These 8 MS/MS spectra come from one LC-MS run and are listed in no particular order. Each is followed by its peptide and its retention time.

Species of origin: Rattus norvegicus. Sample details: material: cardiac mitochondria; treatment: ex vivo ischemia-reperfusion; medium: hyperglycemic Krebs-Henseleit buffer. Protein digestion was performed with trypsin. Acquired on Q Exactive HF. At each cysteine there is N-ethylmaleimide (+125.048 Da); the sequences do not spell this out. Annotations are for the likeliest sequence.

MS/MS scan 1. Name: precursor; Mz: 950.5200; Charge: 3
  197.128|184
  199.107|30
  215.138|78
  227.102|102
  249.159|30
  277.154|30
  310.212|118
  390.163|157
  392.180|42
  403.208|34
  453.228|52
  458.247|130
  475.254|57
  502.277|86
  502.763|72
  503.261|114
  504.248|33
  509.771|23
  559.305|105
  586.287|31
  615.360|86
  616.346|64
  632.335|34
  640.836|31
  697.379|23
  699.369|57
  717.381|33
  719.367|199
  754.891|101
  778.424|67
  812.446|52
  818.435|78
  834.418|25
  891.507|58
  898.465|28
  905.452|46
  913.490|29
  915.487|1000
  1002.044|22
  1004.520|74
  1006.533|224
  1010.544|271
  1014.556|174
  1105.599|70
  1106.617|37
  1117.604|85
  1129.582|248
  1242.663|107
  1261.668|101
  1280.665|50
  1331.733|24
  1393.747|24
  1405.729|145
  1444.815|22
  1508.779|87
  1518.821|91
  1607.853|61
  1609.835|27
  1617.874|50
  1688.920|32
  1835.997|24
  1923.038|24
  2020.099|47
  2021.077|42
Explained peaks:
  197.128 b2-H2O
  199.107 internal PE-CO
  215.138 b2
  227.102 internal PE
  249.159 internal YL-CO
  277.154 internal YL
  310.212 b3-H2O
  390.163 internal PEY
  392.180 internal YID
  403.208 internal PPHA
  458.247 y8(2+)
  502.277 internal PPHAV
  615.360 internal PPHAVI
  632.335 y5
  699.369 b6-H2O
  717.381 b6
  719.367 y6
  812.446 b7-H2O
  818.435 y7
  898.465 y8-NH3
  913.490 y16(2+)
  915.487 y8
  1010.544 y18(2+)
  1014.556 y9
  1129.582 y10
  1242.663 y11
  1261.668 y22(2+)
  1331.733 b12
  1405.729 y12
  1444.815 b13
  1518.821 y13
  1617.874 y14
  1688.920 y15
  1835.997 b16
  1923.038 y17
  2020.099 y18
Shortlist:
  LTLPEYLPPHAVIYIDVPVSEIQSR, 99%
tR = 82.4 min

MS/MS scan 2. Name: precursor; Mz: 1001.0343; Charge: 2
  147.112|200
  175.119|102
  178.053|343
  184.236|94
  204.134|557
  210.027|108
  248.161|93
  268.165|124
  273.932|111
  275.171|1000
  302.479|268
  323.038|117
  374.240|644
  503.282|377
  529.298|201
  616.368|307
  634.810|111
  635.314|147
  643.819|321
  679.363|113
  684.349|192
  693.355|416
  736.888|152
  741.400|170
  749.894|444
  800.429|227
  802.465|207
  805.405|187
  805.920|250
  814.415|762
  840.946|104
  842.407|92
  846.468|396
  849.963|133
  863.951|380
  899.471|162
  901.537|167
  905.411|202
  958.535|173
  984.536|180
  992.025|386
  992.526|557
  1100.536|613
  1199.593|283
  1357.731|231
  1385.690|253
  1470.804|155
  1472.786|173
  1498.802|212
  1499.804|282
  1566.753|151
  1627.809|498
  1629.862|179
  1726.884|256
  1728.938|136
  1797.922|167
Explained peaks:
  147.112 y1
  204.134 y2
  268.165 b3-H2O
  275.171 y3
  374.240 y4
  503.282 y5
  529.298 b5
  616.368 y6
  634.810 b12-H2O(2+)
  635.314 b12-NH3(2+)
  643.819 b12(2+)
  679.363 y13(2+)
  684.349 b13-H2O(2+)
  693.355 b13(2+)
  736.888 y14(2+)
  749.894 b14(2+)
  800.429 b7
  802.465 y8
  805.405 b15-H2O(2+)
  814.415 b15(2+)
  863.951 b16(2+)
  899.471 b17(2+)
  901.537 y9
  992.025 parent-H2O(2+)
  992.526 parent-NH3(2+)
  1100.536 b10
  1199.593 b11
  1357.731 y13
  1385.690 b13
  1472.786 y14
  1498.802 b14
  1499.804 b14 13C
  1627.809 b15
  1726.884 b16
  1797.922 b17
Shortlist:
  ATLKDDRGQDVSVLEVAGK, 99%
tR = 37.5 min

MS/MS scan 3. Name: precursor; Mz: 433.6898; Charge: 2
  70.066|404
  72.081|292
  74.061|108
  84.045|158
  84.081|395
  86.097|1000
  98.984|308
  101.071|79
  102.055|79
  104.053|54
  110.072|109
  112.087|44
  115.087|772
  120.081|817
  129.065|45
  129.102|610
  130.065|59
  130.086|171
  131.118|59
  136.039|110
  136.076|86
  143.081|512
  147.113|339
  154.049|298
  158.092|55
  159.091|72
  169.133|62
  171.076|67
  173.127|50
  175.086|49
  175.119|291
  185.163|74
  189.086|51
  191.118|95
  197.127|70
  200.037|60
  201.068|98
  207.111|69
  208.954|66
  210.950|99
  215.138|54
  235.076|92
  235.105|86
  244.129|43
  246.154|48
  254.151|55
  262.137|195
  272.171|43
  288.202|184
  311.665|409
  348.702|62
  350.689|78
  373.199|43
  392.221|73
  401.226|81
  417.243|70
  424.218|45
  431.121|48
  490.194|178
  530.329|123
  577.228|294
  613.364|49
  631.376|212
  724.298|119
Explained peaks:
  84.081 imm K-NH3
  115.087 a2
  120.081 imm F
  129.102 y1-H2O
  130.086 y1-NH3
  143.081 b2
  147.113 y1
  244.129 y2-H2O
  262.137 y2
  431.121 internal SCD
  490.194 y3
  577.228 y4
  724.298 y5
Shortlist:
  AAFSCDK, 99%
tR = 28.2 min

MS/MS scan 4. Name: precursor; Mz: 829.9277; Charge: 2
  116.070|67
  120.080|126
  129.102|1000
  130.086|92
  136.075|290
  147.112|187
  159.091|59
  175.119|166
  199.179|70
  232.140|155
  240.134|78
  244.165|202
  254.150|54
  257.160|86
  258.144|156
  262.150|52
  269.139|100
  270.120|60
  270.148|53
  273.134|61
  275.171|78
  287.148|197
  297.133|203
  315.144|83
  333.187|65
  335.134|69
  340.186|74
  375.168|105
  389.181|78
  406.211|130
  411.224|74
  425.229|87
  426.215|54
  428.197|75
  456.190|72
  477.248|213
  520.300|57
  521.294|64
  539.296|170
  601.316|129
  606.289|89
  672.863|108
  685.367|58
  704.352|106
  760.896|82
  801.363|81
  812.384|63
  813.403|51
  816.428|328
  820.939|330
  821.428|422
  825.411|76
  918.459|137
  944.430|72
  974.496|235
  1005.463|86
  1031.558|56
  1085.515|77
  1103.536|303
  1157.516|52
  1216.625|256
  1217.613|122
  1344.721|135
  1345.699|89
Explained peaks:
  129.102 y1-H2O
  130.086 y1-NH3
  147.112 y1
  159.091 imm W
  257.160 y2-H2O
  258.144 y2-NH3
  275.171 y2
  287.148 a2
  297.133 b2-H2O
  315.144 b2
  340.186 internal PLE
  389.181 y3-NH3
  406.211 y3
  411.224 internal PLEA
  425.229 b3-H2O
  426.215 b3-NH3
  477.248 y4
  539.296 b4-NH3
  606.289 y5
  672.863 y12(2+)
  685.367 b5
  816.428 y7
  821.428 parent-NH3(2+)
  974.496 y9
  1085.515 y10-H2O
  1103.536 y10
  1216.625 y11
  1344.721 y12
Shortlist:
  QWKIEGTPLEAMQK, 90%
tR = 54.0 min

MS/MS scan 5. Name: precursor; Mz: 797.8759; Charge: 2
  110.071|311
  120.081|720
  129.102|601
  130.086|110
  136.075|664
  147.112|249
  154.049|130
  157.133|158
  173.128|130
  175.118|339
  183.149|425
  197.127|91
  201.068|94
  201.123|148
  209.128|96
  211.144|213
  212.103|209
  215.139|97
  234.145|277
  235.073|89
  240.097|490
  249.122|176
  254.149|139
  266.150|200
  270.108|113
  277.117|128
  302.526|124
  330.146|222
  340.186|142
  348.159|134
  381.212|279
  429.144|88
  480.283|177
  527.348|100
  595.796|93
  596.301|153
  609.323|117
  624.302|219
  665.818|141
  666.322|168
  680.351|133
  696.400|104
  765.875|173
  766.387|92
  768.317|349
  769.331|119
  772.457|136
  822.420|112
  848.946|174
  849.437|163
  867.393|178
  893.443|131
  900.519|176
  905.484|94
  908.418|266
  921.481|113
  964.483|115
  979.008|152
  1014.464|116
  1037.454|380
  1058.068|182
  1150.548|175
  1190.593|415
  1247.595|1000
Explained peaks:
  120.081 imm F
  129.102 y1-H2O
  130.086 y1-NH3
  147.112 y1
  173.128 a2
  201.123 b2
  234.145 y2
  330.146 b3-H2O
  340.186 internal PIE
  348.159 b3
  381.212 y3
  429.144 internal ECA
  480.283 y4
  609.323 y5
  624.302 y10(2+)
  680.351 y6
  765.875 parent-CH4SO(2+)
  768.317 internal PIECAE
  908.418 y7
  1037.454 y8
  1150.548 y9
  1247.595 y10
Shortlist:
  LSM(+15.99)PIECAEVFSK, 99%
tR = 66.8 min

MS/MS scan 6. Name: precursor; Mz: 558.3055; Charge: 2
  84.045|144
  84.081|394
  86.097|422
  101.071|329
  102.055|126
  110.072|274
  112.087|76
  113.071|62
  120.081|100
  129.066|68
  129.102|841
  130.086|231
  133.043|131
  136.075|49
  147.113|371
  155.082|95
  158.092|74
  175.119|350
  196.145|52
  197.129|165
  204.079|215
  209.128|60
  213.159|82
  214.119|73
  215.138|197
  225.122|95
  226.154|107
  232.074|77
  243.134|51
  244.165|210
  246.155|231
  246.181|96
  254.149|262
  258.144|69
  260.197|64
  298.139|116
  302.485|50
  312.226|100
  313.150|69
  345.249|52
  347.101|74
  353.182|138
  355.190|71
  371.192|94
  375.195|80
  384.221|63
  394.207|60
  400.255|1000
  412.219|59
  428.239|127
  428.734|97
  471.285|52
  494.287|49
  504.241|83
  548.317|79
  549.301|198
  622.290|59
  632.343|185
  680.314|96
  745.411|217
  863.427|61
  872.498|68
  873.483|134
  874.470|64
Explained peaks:
  84.045 imm E-H2O
  84.081 imm K-NH3
  86.097 imm L/I
  101.071 imm Q
  102.055 a1
  112.087 imm R-NH3
  158.092 y1-NH3
  175.119 y1
  215.138 a2
  225.122 b2-H2O
  243.134 b2
  246.155 y2
  353.182 b3-H2O
  371.192 b3
  375.195 y3
  428.239 y7-H2O(2+)
  428.734 y7-NH3(2+)
  504.241 y4
  549.301 parent-H2O(2+)
  873.483 y7
Shortlist:
  ELQLKEEAR, 99%
tR = 17.3 min

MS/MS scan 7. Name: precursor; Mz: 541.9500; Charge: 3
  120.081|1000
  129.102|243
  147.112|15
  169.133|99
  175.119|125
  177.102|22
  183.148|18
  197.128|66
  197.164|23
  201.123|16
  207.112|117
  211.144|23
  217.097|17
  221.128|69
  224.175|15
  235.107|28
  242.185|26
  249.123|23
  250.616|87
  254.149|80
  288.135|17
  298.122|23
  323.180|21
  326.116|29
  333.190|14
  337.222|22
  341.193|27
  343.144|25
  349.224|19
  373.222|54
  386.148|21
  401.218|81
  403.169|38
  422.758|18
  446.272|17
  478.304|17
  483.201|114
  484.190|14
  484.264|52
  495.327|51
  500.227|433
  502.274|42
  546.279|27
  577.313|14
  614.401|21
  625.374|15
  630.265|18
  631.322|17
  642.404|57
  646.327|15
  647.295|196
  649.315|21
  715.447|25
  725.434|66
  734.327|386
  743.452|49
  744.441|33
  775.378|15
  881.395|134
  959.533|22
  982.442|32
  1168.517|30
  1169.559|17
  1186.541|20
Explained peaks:
  120.081 imm F
  169.133 internal PV-CO
  175.119 y1
  197.128 internal PV
  207.112 internal FS-CO
  211.144 b4-NH3(2+)
  217.097 internal FS-H2O
  221.128 internal FT-CO
  224.175 b2-H2O
  235.107 internal FS
  242.185 b2
  249.123 internal FT
  250.616 y3(2+)
  254.149 internal PVG
  298.122 internal PC-CO
  326.116 internal PC
  386.148 y2-NH3
  401.218 internal PVGF
  478.304 b5-NH3
  483.201 y3-NH3
  495.327 b5
  500.227 y3
  625.374 b6-NH3
  630.265 y4-NH3
  647.295 y4
  725.434 b7-H2O
  734.327 y5
  881.395 y6
  959.533 b9-H2O
  982.442 y7
  1168.517 y9-H2O
  1186.541 y9
Shortlist:
  KLPVGFTFSFPCR, 99%
tR = 78.3 min

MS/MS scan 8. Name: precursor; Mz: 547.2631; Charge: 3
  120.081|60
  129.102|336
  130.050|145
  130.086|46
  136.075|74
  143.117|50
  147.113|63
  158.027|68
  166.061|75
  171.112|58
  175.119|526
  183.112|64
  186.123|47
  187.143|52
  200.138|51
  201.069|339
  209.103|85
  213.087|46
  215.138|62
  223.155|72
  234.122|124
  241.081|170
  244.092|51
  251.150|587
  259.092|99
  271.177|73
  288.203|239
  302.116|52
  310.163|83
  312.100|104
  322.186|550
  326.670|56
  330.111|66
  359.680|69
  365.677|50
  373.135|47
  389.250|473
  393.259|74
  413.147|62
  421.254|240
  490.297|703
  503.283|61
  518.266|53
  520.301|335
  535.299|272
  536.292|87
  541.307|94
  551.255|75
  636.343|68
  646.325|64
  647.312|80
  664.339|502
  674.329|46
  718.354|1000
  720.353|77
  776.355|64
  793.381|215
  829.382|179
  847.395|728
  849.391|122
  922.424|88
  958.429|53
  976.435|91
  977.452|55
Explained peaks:
  143.117 internal AV-CO
  171.112 internal AV
  175.119 y1
  186.123 y3-H2O(2+)
  187.143 internal TL-CO
  209.103 internal HA
  215.138 internal TL
  223.155 a2
  241.081 internal EE-H2O
  244.092 internal NE
  251.150 b2
  259.092 internal EE
  271.177 y2-NH3
  288.203 y2
  302.116 internal CT-CO
  312.100 internal CT-H2O
  322.186 b3
  330.111 internal CT
  359.680 y5(2+)
  373.135 internal NEE
  389.250 y3
  393.259 a4
  421.254 b4
  490.297 y4
  518.266 b5-NH3
  535.299 b5
  636.343 a6
  646.325 b6-H2O
  647.312 b6-NH3
  664.339 b6
  718.354 y5
  776.355 b7-NH3
  793.381 b7
  829.382 y6-H2O
  847.395 y6
  922.424 b8
  958.429 y7-H2O
  976.435 y7
Shortlist:
  LHAVNEEECTTLR, 99%
tR = 34.9 min